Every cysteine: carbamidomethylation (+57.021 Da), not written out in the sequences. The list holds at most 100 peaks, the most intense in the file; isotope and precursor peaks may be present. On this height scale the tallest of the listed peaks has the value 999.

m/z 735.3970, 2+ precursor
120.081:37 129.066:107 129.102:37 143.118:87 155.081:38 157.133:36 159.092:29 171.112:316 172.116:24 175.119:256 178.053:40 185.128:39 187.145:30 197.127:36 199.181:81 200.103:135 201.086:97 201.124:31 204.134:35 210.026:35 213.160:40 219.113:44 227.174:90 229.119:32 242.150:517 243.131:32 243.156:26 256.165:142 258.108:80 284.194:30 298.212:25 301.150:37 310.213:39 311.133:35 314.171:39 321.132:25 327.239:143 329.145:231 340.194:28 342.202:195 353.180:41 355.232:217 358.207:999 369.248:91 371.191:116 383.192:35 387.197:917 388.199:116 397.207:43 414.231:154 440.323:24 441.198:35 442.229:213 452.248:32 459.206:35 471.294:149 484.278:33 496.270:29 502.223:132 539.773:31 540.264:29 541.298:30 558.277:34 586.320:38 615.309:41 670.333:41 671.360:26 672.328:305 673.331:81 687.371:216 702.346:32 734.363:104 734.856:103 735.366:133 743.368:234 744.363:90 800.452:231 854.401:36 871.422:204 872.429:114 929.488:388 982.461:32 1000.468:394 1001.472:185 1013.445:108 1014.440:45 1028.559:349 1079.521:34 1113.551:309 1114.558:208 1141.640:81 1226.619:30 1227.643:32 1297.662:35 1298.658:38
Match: AGAELVEITDIPGGK (secure)
Elemental formula: C64H108N16O23; Monoisotopic mass: 1468.7773 Da; Error: +1.4 ppm; Share of listed intensity explained: 36%; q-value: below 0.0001; From protein: Nodulation protein N (RAM_15975, A0A9R0U8I5); Organism: Amycolatopsis mediterranei; Neutral mass: 1468.779 Da
Peaks accounted for: 204.134 y2+, 358.207 y4+, 471.294 y5+, 586.320 y6+, 687.371 y7+, 800.452 y8+, 929.488 y9+, 1028.559 y10+, 1141.640 y11+, 671.360 y13++, 129.066 b2+, 200.103 b3+, 329.145 b4+, 442.229 b5+, 541.298 b6+, 670.333 b7+, 129.102 y1-H2O+, 311.133 b4-H2O+, 301.150 a4+, 414.231 a5+, 258.108 internal GAE, 314.171 internal AEL, 342.202 internal ELV, 371.191 internal GAEL, 383.192 internal DIPG, 459.206 internal EITD
Likely co-fragmented peptide: VAALLEQAGIDPDR (2+), giving 171.112 b2+, 175.119 y1+, 242.150 b3+, 355.232 b4+, 387.197 y3+, 502.223 y4+, 615.309 y5+, 672.328 y6+, 743.368 y7+, 871.422 y8+, 1000.468 y9+, 1113.551 y10+

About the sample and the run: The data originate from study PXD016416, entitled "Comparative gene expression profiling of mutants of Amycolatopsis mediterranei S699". The material is from Amycolatopsis mediterranei S699. The sample: material: cells. The protein sample was treated with trypsin for digestion. The instrument was Q Exactive.